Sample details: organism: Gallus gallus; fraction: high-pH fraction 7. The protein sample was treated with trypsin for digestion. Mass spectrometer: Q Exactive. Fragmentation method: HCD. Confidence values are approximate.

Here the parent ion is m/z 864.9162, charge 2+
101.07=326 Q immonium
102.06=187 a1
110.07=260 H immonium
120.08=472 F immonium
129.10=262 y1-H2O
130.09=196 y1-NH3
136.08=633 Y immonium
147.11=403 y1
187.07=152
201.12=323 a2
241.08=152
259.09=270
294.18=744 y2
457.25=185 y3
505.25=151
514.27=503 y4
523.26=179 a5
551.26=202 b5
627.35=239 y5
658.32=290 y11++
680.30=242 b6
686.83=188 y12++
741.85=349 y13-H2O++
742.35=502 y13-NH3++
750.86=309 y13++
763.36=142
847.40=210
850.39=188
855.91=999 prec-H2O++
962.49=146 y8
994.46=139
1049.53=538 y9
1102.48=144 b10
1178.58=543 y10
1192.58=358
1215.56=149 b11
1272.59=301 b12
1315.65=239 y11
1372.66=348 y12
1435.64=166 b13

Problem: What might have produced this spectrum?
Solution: EVQGHESSTFLGYFK
Assignment confidence: very strong, 99%